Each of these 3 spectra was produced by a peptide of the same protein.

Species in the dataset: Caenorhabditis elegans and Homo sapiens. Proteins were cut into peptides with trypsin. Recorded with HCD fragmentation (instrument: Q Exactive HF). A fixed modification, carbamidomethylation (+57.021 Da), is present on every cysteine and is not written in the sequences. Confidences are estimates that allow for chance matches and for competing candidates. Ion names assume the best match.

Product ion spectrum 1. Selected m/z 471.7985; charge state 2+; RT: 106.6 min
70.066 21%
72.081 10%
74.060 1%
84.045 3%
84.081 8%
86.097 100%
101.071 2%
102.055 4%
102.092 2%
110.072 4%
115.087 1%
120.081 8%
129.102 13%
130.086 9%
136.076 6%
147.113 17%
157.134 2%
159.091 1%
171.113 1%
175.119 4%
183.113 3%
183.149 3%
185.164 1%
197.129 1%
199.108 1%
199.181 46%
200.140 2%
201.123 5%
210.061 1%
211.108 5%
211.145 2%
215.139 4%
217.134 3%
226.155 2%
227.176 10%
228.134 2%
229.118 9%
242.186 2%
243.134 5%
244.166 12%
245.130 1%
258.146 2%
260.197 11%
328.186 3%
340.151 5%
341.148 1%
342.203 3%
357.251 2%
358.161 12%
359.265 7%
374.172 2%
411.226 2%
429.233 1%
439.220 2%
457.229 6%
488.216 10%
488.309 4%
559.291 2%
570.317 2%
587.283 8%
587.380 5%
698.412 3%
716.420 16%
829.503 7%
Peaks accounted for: 147.113 is y1 +K; 260.197 is y2 +L; 359.265 is y3 +V; 488.309 is y4 +E; 587.380 is y5 +V; 716.420 is y6 +E; 829.503 is y7 +L; 227.176 is b2 +LL; 129.102 is y1-H2O; 130.086 is y1-NH3; 242.186 is y2-H2O; 698.412 is y6-H2O; 199.181 is a2; 201.123 is EV-CO internal; 211.108 is EV-H2O internal; 215.139 is LE-CO internal; 229.118 is EV internal; 243.134 is LE internal; 328.186 is VEV internal; 340.151 is EVE-H2O internal; 342.203 is LEV internal; 358.161 is EVE internal; 457.229 is EVEV internal; 72.081 is immonium V; 84.045 is immonium E-H2O; 84.081 is immonium K-NH3; 86.097 is immonium L/I; 102.055 is immonium E
Top candidate: LLEVEVLK (0.99)

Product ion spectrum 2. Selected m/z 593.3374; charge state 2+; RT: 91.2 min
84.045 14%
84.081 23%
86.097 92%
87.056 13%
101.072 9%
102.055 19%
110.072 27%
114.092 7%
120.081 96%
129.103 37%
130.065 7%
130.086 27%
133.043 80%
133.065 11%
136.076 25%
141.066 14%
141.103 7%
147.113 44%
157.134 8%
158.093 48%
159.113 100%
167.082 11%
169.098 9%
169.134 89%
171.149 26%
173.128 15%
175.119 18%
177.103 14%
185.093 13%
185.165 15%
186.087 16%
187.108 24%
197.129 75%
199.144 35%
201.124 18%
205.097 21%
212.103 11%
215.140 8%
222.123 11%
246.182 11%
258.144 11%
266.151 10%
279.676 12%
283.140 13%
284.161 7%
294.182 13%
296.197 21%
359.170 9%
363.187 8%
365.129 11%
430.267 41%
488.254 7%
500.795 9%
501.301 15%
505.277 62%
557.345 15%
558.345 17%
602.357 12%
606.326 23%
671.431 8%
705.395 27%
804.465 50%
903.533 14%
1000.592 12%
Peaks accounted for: 147.113 is y1 +K; 294.182 is y2 +F; 505.277 is y4 +PN; 606.326 is y5 +T; 705.395 is y6 +V; 804.465 is y7 +V; 903.533 is y8 +V; 1000.592 is y9 +P; 500.795 is y9(2+); 186.087 is b2 +NA; 283.140 is b3 +P; 129.103 is y1-H2O; 130.086 is y1-NH3; 488.254 is y4-NH3; 87.056 is a1; 158.093 is a2; 296.197 is PVV internal; 359.170 is PNF internal; 84.081 is immonium K-NH3; 120.081 is immonium F
Top candidate: NAPVVVTPNFK (0.99)

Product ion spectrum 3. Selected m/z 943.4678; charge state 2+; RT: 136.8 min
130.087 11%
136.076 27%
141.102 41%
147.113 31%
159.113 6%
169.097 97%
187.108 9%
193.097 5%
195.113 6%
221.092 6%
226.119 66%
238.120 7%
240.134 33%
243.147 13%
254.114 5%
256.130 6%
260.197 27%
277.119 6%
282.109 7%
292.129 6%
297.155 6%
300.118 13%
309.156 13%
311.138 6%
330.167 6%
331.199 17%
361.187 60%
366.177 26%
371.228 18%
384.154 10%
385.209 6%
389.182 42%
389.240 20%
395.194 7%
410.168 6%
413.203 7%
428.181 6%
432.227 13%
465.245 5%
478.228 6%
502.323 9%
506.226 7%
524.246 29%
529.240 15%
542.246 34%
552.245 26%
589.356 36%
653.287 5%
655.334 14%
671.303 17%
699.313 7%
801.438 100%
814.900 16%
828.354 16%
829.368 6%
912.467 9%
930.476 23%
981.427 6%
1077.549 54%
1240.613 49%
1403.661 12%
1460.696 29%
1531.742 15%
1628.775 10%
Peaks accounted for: 147.113 is y1 +K; 260.197 is y2 +I; 389.240 is y3 +E; 502.323 is y4 +I; 589.356 is y5 +S; 801.438 is y7 +PD; 930.476 is y8 +E; 1077.549 is y9 +F; 1240.613 is y10 +Y; 1460.696 is y12 +GY; 1531.742 is y13 +A; 1628.775 is y14 +P; 814.900 is y14(2+); 187.108 is b2 +VS; 130.087 is y1-NH3; 371.228 is y3-H2O; 912.467 is y8-H2O; 169.097 is b2-H2O; 240.134 is b3-H2O; 465.245 is b6-H2O; 159.113 is a2; 193.097 is GY-CO internal; 221.092 is GY internal; 226.119 is PAG internal; 238.120 is SAP-H2O internal; 256.130 is SAP internal; 277.119 is FE internal; 282.109 is PDS-H2O internal; 292.129 is AGY internal; 297.155 is APAG internal; 300.118 is PDS internal; 311.138 is YF internal; 330.167 is SIE internal; 384.154 is GYY internal; 389.182 is PAGY internal; 413.203 is PDSI internal; 542.246 is PDSIE internal; 552.245 is PAGYY internal; 655.334 is PDSIEI internal; 699.313 is PAGYYF internal; 136.076 is immonium Y
Top candidate: VSAPAGYYFEPDSIEIK (0.99)

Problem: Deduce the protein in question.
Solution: Nicotinic receptor-associated protein 4 (nra-4, H2KYE0, Caenorhabditis elegans).

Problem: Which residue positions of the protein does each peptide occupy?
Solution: VSAPAGYYFEPDSIEIK (78-94), NAPVVVTPNFK (182-192), LLEVEVLK (446-453).

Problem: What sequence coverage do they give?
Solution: 36 of its 1123 residues (3%).